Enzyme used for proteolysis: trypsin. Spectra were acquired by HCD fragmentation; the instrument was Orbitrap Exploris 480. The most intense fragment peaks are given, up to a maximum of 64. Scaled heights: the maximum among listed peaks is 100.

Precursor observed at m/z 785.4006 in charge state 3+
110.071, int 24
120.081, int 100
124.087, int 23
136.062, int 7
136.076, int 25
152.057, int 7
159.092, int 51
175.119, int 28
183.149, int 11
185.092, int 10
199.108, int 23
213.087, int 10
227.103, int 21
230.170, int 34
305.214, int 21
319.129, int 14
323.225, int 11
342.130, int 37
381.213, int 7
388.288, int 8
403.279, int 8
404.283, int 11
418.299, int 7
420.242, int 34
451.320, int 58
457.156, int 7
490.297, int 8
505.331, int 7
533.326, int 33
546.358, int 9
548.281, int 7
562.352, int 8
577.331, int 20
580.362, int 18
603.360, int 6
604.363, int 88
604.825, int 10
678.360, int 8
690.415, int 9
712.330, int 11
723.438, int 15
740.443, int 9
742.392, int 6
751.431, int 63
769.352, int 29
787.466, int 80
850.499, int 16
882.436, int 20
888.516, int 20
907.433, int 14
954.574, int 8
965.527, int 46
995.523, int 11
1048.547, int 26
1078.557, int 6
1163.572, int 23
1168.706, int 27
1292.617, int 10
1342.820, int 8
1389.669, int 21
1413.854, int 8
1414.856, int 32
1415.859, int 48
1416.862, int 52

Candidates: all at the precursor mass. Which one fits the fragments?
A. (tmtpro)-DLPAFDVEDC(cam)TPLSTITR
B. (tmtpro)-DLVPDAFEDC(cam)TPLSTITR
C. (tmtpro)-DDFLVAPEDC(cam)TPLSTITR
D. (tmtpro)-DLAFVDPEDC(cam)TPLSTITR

Choose D, (tmtpro)-DLAFVDPEDC(cam)TPLSTITR. Series b and y, matched ions: 11 for A, 11 for B, 12 for C and 16 for D.

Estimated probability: 99%
Assigned peaks: 175.119 y1 | 490.297 y4 | 577.331 y5 | 690.415 y6 | 787.466 y7 | 888.516 y8 | 1048.547 y9 | 1163.572 y10 | 1292.617 y11 | 1389.669 y12 | 420.242 b1 | 533.326 b2 | 604.363 b3 | 751.431 b4 | 850.499 b5 | 965.527 b6 | 505.331 a2 | 723.438 a4 | 185.092 internal DP-CO | 199.108 internal TP | 213.087 internal DP | 227.103 internal PE | 342.130 internal DPE | 457.156 internal DPED | 120.081 Imm-F | 305.214 tag ion